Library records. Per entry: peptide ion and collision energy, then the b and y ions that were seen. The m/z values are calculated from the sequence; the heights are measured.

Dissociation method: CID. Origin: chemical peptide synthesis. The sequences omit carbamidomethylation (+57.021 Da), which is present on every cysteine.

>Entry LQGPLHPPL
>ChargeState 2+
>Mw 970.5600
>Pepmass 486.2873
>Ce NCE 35
#1 229.155 = 3 y2
#2 232.137 = 1 y4²⁺
#3 242.150 = 34 b2
#4 299.171 = 5 b3
#5 326.207 = 29 y3
#6 337.205 = 1 y6²⁺
#7 365.716 = 1 y7²⁺
#8 372.214 = 1 b7²⁺
#9 396.224 = 1 b4
#10 420.740 = 9 b8²⁺
#11 429.745 = 13 y8²⁺
#12 463.266 = 8 y4
#13 509.308 = 2 b5
#14 576.350 = 1 y5
#15 646.367 = 21 b6
#16 673.403 = 8 y6
#17 730.425 = 100 y7
#18 743.420 = 1 b7
#19 840.473 = 1 b8
#20 858.483 = 1 y8

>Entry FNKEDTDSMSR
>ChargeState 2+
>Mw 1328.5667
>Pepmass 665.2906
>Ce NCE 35
#1 262.119 = 15 b2
#2 262.151 = 15 y2
#3 298.129 = 1 y5²⁺
#4 348.653 = 1 y6²⁺
#5 368.169 = 1 b6²⁺
#6 390.214 = 9 b3
#7 393.191 = 2 y3
#8 406.166 = 1 y7²⁺
#9 425.682 = 8 b7²⁺
#10 469.199 = 2 b8²⁺
#11 480.223 = 46 y4
#12 519.256 = 26 b4
#13 534.719 = 100 b9²⁺
#14 534.735 = 100 y9²⁺
#15 578.235 = 13 b10²⁺
#16 591.756 = 34 y10²⁺
#17 595.250 = 14 y5
#18 696.298 = 40 y6
#19 735.331 = 3 b6
#20 811.325 = 53 y7
#21 850.358 = 32 b7
#22 937.390 = 4 b8
#23 940.368 = 97 y8
#24 1068.430 = 24 b9
#25 1068.463 = 24 y9
#26 1155.462 = 28 b10
#27 1182.505 = 4 y10

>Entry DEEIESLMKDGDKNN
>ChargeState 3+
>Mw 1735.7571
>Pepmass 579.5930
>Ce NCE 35
#1 188.103 = 1 y3²⁺
#2 245.077 = 20 b2
#3 247.104 = 1 y2
#4 274.127 = 1 y5²⁺
#5 331.641 = 1 y6²⁺
#6 374.119 = 15 b3
#7 375.199 = 4 y3
#8 395.688 = 6 y7²⁺
#9 461.208 = 7 y8²⁺
#10 487.203 = 9 b4
#11 490.226 = 3 y4
#12 517.750 = 3 y9²⁺
#13 538.252 = 1 b9²⁺
#14 547.247 = 6 y5
#15 561.266 = 23 y10²⁺
#16 595.766 = 2 b10²⁺
#17 616.246 = 7 b5
#18 624.277 = 3 b11²⁺
#19 625.788 = 35 y11²⁺
#20 662.274 = 10 y6
#21 682.330 = 59 y12²⁺
#22 703.278 = 2 b6
#23 745.838 = 10 b13²⁺
#24 746.851 = 100 y13²⁺
#25 790.369 = 1 y7
#26 802.859 = 20 b14²⁺
#27 811.372 = 2 y14²⁺
#28 816.362 = 4 b7
#29 921.409 = 1 y8
#30 947.403 = 3 b8
#31 1034.494 = 1 y9
#32 1075.498 = 1 b9
#33 1121.526 = 1 y10
#34 1190.525 = 1 b10
#35 1247.546 = 1 b11
#36 1250.568 = 1 y11
#37 1362.573 = 1 b12
#38 1363.652 = 1 y12
#39 1492.695 = 1 y13

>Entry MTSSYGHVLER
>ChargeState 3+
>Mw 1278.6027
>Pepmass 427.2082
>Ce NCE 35
#1 175.119 = 1 y1
#2 209.126 = 1 y3²⁺
#3 233.095 = 9 b2
#4 258.661 = 1 y4²⁺
#5 304.162 = 1 y2
#6 320.127 = 1 b3
#7 327.190 = 1 y5²⁺
#8 355.701 = 1 y6²⁺
#9 382.655 = 1 b7²⁺
#10 407.159 = 3 b4
#11 417.246 = 2 y3
#12 432.189 = 1 b8²⁺
#13 437.233 = 2 y7²⁺
#14 480.749 = 6 y8²⁺
#15 488.731 = 1 b9²⁺
#16 516.314 = 2 y4
#17 524.265 = 100 y9²⁺
#18 553.253 = 1 b10²⁺
#19 627.244 = 1 b6
#20 653.373 = 1 y5
#21 710.394 = 1 y6
#22 764.303 = 1 b7
#23 863.372 = 1 b8
#24 873.458 = 1 y7
#25 960.490 = 1 y8
#26 976.456 = 1 b9
#27 1047.522 = 1 y9

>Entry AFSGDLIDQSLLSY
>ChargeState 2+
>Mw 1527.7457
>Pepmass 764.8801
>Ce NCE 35
#1 219.113 = 1 b2
#2 269.113 = 26 y2
#3 306.145 = 1 b3
#4 363.166 = 1 b4
#5 382.197 = 8 y3
#6 478.193 = 4 b5
#7 495.281 = 4 y4
#8 582.313 = 13 y5
#9 591.277 = 13 b6
#10 704.361 = 92 b7
#11 710.372 = 7 y6
#12 819.388 = 8 b8
#13 825.399 = 100 y7
#14 938.483 = 16 y8
#15 947.447 = 19 b9
#16 1034.479 = 9 b10
#17 1051.567 = 4 y9
#18 1147.563 = 27 b11
#19 1166.594 = 1 y10
#20 1223.615 = 3 y11
#21 1260.647 = 69 b12
#22 1310.647 = 1 y12
#23 1347.679 = 16 b13

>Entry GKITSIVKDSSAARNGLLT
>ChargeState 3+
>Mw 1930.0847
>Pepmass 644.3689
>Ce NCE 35
#1 186.124 = 2 b2
#2 233.150 = 3 y2
#3 244.147 = 1 b5²⁺
#4 299.208 = 3 b3
#5 337.203 = 1 y6²⁺
#6 346.234 = 1 y3
#7 350.224 = 1 b7²⁺
#8 400.255 = 3 b4
#9 403.255 = 1 y4
#10 408.240 = 1 y8²⁺
#11 414.271 = 1 b8²⁺
#12 471.785 = 3 b9²⁺
#13 487.287 = 2 b5
#14 495.272 = 2 y10²⁺
#15 515.301 = 3 b10²⁺
#16 517.298 = 2 y5
#17 558.817 = 5 b11²⁺
#18 594.335 = 7 b12²⁺
#19 600.372 = 6 b6
#20 616.833 = 8 y12²⁺
#21 629.854 = 9 b13²⁺
#22 666.367 = 5 y13²⁺
#23 673.399 = 3 y6
#24 699.440 = 6 b7
#25 707.904 = 5 b14²⁺
#26 722.910 = 4 y14²⁺
#27 744.436 = 6 y7
#28 764.926 = 3 b15²⁺
#29 766.426 = 12 y15²⁺
#30 793.436 = 8 b16²⁺
#31 815.473 = 5 y8
#32 816.949 = 19 y16²⁺
#33 827.535 = 3 b8
#34 849.979 = 100 b17²⁺
#35 873.491 = 56 y17²⁺
#36 902.505 = 3 y9
#37 906.521 = 98 b18²⁺
#38 937.539 = 1 y18²⁺
#39 942.562 = 2 b9
#40 989.537 = 3 y10
#41 1029.594 = 1 b10
#42 1104.564 = 1 y11
#43 1116.626 = 1 b11
#44 1187.663 = 1 b12
#45 1232.659 = 1 y12
#46 1258.700 = 1 b13
#47 1331.728 = 1 y13
#48 1414.801 = 1 b14
#49 1444.812 = 1 y14
#50 1531.844 = 1 y15